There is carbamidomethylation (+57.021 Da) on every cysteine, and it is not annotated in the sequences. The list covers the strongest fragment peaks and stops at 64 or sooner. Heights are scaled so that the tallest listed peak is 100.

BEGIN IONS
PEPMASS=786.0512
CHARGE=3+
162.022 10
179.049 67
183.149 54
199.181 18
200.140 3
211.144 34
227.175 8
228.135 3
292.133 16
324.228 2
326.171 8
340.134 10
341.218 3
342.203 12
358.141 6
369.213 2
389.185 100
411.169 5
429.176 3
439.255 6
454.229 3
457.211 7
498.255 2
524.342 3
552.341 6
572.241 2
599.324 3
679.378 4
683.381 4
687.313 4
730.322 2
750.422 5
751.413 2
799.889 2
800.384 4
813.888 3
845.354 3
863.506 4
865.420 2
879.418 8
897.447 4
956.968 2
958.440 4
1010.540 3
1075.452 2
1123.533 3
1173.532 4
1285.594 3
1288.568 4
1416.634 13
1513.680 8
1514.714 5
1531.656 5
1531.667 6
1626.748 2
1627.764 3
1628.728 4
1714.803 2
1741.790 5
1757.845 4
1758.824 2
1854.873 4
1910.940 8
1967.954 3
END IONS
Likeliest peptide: LIDPLMDCLKEWN(deam)GAPIPIC, 95%
Modified residues: deamidation on N13 | Formula: C105H166N24O31S3 | Mass error: +0.2 ppm | Backbone bonds with an ion: 11 of 19 | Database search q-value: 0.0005 | Observed mass: 2355.132 Da | Residues the ladder does not order: D7-C8, L9-A15
Identified fragments:
  389.185 y3
  179.049 y1
  183.149 int. PL-CO
  211.144 int. PL
  199.181 a2
  292.133 y2
  342.203 b3
  326.171 int. IDP
  227.175 b2
  879.418 b15++
  457.211 int. DPLM
  552.341 b5
  439.255 b4
  683.381 b6
  1757.845 b15
  1854.873 b16
  958.440 b8
  1967.954 b17
  524.342 a5
  599.324 y5
  730.322 int. PLMDCL
  324.228 int. IPI

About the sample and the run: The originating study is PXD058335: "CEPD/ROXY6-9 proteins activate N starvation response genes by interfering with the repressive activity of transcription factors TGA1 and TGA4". The analysed material came from Arabidopsis thaliana. The sample: strain: Col-0; material: root; treatment: biotin 150 µM, 1 h; extract: streptavidin pull-down of biotinylated proteins. The digest was prepared with trypsin. Recorded on Q Exactive HF. Multiply charged fragments may be listed at their singly charged m/z, since the data were charge-deconvoluted.